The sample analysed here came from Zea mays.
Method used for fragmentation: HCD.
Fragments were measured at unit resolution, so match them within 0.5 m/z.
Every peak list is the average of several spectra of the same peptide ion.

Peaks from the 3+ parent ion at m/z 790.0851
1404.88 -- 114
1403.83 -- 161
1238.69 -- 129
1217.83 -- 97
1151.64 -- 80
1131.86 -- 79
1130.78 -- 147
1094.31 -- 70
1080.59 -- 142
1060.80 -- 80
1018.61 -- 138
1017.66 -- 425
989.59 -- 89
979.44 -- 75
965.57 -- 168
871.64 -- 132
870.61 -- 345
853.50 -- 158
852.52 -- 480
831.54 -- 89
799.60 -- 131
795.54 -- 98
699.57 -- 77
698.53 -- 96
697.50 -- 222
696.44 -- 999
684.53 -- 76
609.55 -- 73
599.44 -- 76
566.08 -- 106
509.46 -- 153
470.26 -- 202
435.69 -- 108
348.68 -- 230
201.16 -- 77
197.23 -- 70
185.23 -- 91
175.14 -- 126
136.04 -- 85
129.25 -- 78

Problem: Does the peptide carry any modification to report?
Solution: The answer is no.

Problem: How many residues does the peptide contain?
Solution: Peptide length = 22 residues.

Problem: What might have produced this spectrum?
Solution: ADLRPVFAFLSADLGVPESAHR (confidence 0.99)

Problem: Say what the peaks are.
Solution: y1 = 175.14 | y6++ = 348.68 | b8++ = 435.69 | y4 = 470.26 | b9++ = 509.46 | b10++ = 566.08 | y5 = 599.44 | b11++ = 609.55 | y6 = 696.44 | y6 isotope = 697.50 | y7 = 795.54 | b7 = 799.60 | y8 = 852.52 | y8 isotope = 853.50 | b8 = 870.61 | b8 isotope = 871.64 | y9 = 965.57 | a9 = 989.59 | b9 = 1017.66 | b9 isotope = 1018.61 | y10 = 1080.59 | b10 = 1130.78 | b10 isotope = 1131.86 | y11 = 1151.64 | b11 = 1217.83 | y12 = 1238.69 | b13 = 1403.83 | b13 isotope = 1404.88

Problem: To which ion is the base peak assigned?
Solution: The ion y6 gives the peak at m/z 696.44; it corresponds to the last 6 residues (PESAHR), charge 1+.

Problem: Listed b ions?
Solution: b7, b8, b9, b10, b11 and b13.

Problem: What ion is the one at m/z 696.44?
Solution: The peak at m/z 696.44 comes from y6, that is, the last 6 residues (PESAHR), charge 1+.